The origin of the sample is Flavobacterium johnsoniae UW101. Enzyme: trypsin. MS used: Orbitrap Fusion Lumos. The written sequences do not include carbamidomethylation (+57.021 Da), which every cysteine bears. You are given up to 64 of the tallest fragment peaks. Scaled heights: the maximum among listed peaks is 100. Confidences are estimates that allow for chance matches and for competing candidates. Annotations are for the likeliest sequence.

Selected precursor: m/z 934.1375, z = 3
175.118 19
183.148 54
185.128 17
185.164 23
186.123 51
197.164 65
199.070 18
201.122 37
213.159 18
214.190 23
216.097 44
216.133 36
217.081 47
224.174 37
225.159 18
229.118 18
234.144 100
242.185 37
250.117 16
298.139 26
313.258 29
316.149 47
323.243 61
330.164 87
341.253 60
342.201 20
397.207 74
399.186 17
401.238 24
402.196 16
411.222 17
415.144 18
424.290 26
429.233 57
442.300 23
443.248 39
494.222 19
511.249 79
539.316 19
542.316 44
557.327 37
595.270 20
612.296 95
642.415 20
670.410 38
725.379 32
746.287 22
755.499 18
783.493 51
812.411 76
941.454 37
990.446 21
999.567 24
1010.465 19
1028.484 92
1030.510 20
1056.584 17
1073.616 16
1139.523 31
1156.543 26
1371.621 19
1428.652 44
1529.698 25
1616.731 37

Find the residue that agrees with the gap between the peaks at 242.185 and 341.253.
gap=99.068; residue=valine (V); residue mass=99.068

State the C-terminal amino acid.
Lysine (K)

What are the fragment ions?
y2 +SK 234.144, y3 +Y 397.207, y4 +N 511.249, y5 +T 612.296, y6 +L 725.379, y7 +S 812.411, y8 +E 941.454, y9 +S 1028.484, y10 +Q 1156.543, y12 +SQ 1371.621, y13 +G 1428.652, y14 +T 1529.698, y15 +S 1616.731, b2 +KL 242.185, b3 +V 341.253, b4 +T 442.300, b5 +D 557.327, b6 +L 670.410, b7 +L 783.493, b9 +SE 999.567, b10 +G 1056.584, y2-18 216.133, y4-17 494.222, y5-17 595.270, y5-17(2+) 298.139, y9-18 1010.465, y10-17 1139.523, b2-18 224.174, b2-17 225.159, b3-18 323.243, b4-18 424.290, b5-18 539.316, a2 214.190, a3 313.258, a6 642.415, a7 755.499, internal-LV-28 185.164, internal-GK 186.123, internal-TD-18 199.070, internal-VT 201.122, internal-LV 213.159, internal-SQ 216.097, internal-TD 217.081, internal-DL 229.118, internal-VTD 316.149, internal-TDL 330.164, internal-DLL 342.201, internal-SEGK 402.196, internal-LVTD 429.233, internal-TDLL 443.248

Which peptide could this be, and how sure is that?
KLVTDLLSEGKSTGSQQSESLTNYSK, near certain

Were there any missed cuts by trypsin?
Missed cleavage count: 2; located after K1 and K11.

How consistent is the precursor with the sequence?
The theoretical value, m/z 934.1452, yields a relative error of -8.3 ppm.

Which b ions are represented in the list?
b2, b3, b4, b5, b6, b7, b9 and b10.

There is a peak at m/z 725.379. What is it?
That peak, m/z 725.379, is y6: the last 6 residues (LTNYSK), charge 1+.